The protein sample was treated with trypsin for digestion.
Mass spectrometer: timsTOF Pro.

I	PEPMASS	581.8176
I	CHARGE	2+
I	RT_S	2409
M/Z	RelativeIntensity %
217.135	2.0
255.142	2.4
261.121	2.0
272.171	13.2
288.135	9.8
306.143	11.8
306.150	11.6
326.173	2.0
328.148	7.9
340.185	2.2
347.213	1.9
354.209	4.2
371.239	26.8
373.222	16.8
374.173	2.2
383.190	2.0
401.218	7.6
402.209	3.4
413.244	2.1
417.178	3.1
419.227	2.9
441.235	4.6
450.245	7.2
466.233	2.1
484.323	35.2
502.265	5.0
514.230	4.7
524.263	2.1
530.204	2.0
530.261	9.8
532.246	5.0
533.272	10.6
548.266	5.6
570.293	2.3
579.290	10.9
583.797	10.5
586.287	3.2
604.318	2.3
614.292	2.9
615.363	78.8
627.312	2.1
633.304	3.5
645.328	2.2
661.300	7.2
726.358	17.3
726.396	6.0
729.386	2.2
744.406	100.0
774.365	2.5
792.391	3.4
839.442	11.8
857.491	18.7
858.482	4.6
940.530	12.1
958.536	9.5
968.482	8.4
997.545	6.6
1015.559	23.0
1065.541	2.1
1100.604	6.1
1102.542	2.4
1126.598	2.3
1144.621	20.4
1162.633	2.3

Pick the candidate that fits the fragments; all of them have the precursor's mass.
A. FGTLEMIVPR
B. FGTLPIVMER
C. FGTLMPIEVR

A: FGTLEMIVPR. The b and y ions that match come to 12 for A, 6 for B and 6 for C.

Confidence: 99%
Ions assigned:
* 255.142 = y2-NH3
* 272.171 = y2
* 288.135 = b3-H2O
* 306.143 = b3
* 354.209 = y3-NH3
* 371.239 = y3
* 374.173 = int LEM
* 401.218 = b4-H2O
* 419.227 = b4
* 484.323 = y4
* 530.261 = b5-H2O
* 548.266 = b5
* 615.363 = y5
* 661.300 = b6-H2O
* 726.396 = y6-H2O
* 744.406 = y6
* 792.391 = b7
* 857.491 = y7
* 940.530 = y8-H2O
* 958.536 = y8
* 997.545 = y9-H2O
* 1015.559 = y9
* 1162.633 = precursor